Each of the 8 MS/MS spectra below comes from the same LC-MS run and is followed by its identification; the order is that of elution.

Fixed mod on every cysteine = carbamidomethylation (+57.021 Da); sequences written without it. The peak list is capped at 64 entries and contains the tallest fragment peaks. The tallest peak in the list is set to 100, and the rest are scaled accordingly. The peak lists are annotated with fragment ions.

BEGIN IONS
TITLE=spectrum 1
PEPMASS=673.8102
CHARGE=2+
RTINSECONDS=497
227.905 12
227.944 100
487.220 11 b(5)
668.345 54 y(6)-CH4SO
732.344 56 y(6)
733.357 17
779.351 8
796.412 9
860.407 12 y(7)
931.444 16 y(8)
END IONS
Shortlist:
* ADTQAQPQM[+15.9949]QGR [90%]
Source protein: Protein bassoon (Bsn, O88737)
Location: 3748-3759
Organism: Mus musculus

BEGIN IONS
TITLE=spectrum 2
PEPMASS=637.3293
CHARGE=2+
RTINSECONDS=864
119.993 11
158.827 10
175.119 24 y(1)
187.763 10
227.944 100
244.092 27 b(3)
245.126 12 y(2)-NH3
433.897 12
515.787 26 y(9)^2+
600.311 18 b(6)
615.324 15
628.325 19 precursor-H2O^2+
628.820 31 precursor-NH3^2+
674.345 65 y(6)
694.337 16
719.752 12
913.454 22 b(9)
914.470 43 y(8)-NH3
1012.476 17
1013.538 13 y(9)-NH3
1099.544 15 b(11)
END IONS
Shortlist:
* GGEVTRPSEVSR [90%]
Source protein: Sorting nexin-15 (Snx15, Q91WE1)
Location: 125-136
Organism: Mus musculus

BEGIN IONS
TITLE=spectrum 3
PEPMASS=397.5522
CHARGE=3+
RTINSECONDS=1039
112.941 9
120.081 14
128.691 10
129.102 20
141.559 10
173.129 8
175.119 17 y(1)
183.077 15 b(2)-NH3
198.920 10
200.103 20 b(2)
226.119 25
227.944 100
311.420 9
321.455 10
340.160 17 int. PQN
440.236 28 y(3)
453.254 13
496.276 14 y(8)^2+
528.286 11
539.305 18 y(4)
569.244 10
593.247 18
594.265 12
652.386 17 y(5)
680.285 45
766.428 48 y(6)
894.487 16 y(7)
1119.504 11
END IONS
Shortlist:
* AQPQNLVQHR [99%]

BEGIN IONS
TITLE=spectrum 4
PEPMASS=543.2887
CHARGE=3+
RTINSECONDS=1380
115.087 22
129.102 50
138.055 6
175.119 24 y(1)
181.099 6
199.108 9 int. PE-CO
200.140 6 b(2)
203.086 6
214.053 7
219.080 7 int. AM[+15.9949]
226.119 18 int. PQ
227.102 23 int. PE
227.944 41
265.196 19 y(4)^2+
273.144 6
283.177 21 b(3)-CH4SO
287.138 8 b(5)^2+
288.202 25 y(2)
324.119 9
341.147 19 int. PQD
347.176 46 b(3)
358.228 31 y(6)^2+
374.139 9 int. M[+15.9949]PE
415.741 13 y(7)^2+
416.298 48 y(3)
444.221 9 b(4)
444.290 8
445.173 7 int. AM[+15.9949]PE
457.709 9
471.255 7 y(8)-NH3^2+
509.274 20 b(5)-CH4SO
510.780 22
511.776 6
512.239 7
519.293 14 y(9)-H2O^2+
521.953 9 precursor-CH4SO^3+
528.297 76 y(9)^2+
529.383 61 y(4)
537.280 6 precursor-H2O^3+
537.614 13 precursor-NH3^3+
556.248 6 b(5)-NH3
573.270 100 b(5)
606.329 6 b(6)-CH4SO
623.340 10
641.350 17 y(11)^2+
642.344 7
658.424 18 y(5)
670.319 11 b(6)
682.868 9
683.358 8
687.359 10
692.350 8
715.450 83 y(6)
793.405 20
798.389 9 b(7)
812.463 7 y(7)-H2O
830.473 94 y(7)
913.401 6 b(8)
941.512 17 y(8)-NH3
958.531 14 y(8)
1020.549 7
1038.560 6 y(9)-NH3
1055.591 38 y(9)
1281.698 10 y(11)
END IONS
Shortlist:
* KAM[+15.9949]PEPQDGELKIR [99%]

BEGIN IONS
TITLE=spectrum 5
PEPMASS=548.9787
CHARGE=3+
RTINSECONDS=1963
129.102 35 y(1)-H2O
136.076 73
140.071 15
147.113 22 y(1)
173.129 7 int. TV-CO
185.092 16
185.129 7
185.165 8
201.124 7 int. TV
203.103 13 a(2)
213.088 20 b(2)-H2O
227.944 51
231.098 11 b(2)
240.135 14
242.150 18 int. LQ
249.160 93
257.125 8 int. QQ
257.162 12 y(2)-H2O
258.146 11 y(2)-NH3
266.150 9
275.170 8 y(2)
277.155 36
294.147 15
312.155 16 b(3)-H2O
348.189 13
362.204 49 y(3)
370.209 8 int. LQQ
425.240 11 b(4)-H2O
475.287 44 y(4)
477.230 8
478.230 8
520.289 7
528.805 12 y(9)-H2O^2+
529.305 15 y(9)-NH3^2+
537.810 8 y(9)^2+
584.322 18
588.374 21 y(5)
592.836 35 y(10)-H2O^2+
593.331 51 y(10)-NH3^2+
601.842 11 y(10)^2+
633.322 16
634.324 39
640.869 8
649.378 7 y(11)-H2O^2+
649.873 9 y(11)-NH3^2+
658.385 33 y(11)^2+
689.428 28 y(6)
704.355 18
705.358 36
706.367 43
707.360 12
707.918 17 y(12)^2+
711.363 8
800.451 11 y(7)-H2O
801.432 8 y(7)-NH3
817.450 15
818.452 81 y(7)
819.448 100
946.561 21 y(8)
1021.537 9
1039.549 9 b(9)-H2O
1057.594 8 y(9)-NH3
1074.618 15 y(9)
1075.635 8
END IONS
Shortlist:
* ETVLQQKETILSQK [99%]

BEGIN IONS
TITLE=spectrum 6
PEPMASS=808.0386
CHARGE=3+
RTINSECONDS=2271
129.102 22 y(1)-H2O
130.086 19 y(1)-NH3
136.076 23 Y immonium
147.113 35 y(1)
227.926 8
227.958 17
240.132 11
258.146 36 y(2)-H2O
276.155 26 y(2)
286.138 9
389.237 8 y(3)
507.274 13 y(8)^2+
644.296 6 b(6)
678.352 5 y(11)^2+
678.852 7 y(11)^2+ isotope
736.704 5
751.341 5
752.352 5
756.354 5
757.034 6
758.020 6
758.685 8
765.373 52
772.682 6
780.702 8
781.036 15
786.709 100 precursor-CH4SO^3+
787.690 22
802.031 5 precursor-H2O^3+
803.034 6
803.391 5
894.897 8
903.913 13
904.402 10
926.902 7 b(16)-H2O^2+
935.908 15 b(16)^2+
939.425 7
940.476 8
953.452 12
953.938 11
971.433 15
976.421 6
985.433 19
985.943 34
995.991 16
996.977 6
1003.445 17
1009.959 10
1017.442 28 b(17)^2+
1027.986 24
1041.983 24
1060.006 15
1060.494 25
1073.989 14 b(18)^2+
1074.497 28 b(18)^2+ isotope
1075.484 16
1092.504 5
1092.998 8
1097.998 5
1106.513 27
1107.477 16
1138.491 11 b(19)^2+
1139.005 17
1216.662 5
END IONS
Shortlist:
* ASERAEM[+15.9949]M[+15.9949]ELNDRFASYIEK [90%]
Source protein: Glial fibrillary acidic protein (Gfap, P03995)
Location: 64-83
Organism: Mus musculus

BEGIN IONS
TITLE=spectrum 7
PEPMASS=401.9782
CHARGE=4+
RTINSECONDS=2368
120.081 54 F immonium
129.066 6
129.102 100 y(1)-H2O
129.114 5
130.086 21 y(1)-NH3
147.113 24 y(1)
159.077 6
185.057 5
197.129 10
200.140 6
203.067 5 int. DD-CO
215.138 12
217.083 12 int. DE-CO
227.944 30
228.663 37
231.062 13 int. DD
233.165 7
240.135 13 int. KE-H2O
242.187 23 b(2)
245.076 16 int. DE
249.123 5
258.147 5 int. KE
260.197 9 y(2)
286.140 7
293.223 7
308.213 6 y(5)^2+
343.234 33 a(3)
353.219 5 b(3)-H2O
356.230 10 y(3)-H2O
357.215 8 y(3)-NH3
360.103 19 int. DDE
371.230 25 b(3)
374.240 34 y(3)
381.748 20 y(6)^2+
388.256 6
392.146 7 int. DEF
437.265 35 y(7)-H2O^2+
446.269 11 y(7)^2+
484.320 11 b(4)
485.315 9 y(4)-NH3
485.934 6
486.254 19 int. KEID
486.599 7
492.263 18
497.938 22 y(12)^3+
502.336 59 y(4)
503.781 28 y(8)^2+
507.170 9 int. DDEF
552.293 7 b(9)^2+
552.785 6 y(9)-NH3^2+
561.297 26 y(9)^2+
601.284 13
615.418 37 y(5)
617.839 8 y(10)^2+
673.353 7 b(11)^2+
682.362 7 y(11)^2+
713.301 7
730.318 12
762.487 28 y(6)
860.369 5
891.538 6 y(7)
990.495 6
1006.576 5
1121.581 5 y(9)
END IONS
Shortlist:
* LKEIDDEFIKNLK [99%]

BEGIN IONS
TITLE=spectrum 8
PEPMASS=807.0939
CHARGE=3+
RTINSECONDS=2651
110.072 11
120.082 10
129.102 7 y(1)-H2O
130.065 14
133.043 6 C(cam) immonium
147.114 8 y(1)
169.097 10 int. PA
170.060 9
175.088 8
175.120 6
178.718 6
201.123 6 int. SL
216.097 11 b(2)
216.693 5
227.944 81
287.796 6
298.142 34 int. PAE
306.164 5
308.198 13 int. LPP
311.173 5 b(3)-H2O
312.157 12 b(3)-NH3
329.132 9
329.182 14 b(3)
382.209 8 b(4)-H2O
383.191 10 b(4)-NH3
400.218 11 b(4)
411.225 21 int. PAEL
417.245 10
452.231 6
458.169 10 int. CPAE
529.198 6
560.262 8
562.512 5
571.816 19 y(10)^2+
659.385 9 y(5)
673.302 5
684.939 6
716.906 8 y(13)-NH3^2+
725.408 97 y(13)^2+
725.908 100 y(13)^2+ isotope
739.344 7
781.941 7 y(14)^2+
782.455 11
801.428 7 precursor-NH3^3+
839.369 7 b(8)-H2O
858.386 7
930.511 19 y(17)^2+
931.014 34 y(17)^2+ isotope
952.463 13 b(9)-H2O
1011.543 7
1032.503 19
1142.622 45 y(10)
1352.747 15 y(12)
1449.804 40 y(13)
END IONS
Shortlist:
* QSLACPAELPPLPSGLERDQIK [90%]
Source protein: Protein Shroom2 (Shroom2, A2ALU4)
Location: 1097-1118
Organism: Mus musculus

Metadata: The study's record names Mus musculus and Heterocephalus glaber. Sample conditions: extract: in-gel tryptic digest. Proteins were proteolysed with trypsin. Spectra were recorded on Orbitrap Exploris 480 using HCD fragmentation.